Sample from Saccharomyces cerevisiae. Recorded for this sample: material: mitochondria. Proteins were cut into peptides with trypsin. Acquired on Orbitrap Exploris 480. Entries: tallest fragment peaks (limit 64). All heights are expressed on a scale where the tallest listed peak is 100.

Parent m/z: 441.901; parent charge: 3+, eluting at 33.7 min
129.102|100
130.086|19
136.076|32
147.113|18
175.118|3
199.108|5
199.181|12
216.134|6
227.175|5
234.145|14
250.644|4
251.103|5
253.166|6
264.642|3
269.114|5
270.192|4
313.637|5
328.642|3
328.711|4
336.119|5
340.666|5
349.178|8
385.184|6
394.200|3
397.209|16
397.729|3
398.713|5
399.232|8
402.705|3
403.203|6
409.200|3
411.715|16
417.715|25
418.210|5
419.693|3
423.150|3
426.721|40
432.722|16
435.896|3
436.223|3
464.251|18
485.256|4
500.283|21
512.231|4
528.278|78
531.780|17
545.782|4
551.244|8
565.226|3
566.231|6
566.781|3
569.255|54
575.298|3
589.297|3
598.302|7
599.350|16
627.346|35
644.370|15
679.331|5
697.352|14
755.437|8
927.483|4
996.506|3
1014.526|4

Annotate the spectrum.
* 147.113 = y1
* 234.145 = y2
* 397.209 = y3
* 199.108 = y3 2+
* 512.231 = y4
* 569.255 = y5
* 697.352 = y6
* 349.178 = y6 2+
* 398.713 = y7 2+
* 270.192 = b2
* 399.232 = b3
* 528.278 = b4
* 264.642 = b4 2+
* 627.346 = b5
* 755.437 = b6
* 927.483 = b8
* 464.251 = b8 2+
* 545.782 = b9 2+
* 589.297 = b10 2+
* 129.102 = y1-H2O
* 130.086 = y1-NH3
* 216.134 = y2-H2O
* 551.244 = y5-H2O
* 679.331 = y6-H2O
* 340.666 = y6-NH3 2+
* 253.166 = b2-NH3
* 397.729 = b7-H2O 2+
* 500.283 = a4
* 599.350 = a5
* 435.896 = precursor-H2O 3+
* 436.223 = precursor-NH3 3+
* 251.103 = int YS
* 336.119 = int GDY
* 423.150 = int GDYS
* 136.076 = immonium Y

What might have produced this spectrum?
LREEVKGDYSK
Estimated confidence: confident
Alternative assignments: none close

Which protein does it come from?
Citrate synthase, mitochondrial (CIT1, P00890), residues 326 to 336.

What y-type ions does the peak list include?
y1, y2, y3, y4, y5, y6 and y7.

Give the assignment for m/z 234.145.
m/z 234.145 is assigned as y2, that is, the last 2 residues (SK), charge 1+.